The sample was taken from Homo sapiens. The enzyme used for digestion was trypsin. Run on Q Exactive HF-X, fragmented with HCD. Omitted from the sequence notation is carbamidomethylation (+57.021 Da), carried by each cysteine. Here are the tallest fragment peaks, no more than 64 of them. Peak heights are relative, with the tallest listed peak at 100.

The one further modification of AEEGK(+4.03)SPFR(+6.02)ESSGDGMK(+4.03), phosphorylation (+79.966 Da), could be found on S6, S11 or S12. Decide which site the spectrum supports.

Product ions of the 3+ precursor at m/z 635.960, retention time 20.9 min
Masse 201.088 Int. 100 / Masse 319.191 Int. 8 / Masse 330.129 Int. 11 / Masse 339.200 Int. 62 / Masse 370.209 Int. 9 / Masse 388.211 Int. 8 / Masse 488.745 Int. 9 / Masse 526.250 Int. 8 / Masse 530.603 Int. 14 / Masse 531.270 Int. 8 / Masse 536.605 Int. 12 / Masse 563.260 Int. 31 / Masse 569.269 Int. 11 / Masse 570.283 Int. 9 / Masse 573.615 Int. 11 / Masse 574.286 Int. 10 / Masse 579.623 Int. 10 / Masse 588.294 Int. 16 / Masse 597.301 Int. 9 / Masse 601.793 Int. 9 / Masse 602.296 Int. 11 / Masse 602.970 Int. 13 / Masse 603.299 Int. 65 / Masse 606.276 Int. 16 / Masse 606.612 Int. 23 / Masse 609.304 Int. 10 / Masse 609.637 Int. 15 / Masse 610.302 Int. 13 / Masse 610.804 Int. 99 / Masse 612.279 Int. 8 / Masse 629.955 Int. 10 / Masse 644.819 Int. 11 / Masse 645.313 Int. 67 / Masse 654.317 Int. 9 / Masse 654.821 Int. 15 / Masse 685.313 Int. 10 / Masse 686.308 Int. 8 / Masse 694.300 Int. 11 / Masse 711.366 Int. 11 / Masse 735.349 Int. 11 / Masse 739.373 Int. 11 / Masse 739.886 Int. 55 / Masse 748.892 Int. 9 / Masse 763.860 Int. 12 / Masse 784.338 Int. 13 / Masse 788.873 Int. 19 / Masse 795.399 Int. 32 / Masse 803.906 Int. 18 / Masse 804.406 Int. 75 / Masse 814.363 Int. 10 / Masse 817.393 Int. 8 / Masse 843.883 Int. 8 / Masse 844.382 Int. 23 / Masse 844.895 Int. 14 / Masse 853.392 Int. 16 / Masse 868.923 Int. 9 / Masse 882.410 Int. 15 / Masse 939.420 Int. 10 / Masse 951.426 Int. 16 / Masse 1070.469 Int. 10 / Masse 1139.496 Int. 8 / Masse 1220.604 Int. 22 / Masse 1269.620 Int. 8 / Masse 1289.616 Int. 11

Answer: S6 (AEEGK(+4.03)S(+79.97)PFR(+6.02)ESSGDGMK(+4.03)). The ions y11++ at 610.804, y7+ at 685.313 and y11+ at 1220.604 fit S6 and not S11. Ion evidence (y11++ at 610.804, y7+ at 685.313 and y11+ at 1220.604) fits S6, not S12.

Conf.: very strong
What each peak is: b2+ 201.088 | internal-EGK(+4.03) 319.191 | b3+ 330.129 | y3+ 339.200 | y9++ 488.745 | y14+++ 526.250 | y15+++ 569.269 | b6-H3PO4+ 588.294 | y11-H2O++ 601.793 | y11-NH3++ 602.296 | p-H3PO4+++ 603.299 | y11++ 610.804 | y16+++ 612.279 | p-H2O+++ 629.955 | y12-H3PO4++ 645.313 | y7+ 685.313 | y12++ 694.300 | y13-H3PO4++ 711.366 | b14-H3PO4++ 735.349 | y14-H3PO4++ 739.886 | b15-H3PO4++ 763.860 | b14++ 784.338 | y14++ 788.873 | y15-H3PO4++ 804.406 | y8+ 814.363 | y15-H2O++ 844.382 | y15-NH3++ 844.895 | y15++ 853.392 | y16-H3PO4++ 868.923 | y11+ 1220.604 | y12-H3PO4+ 1289.616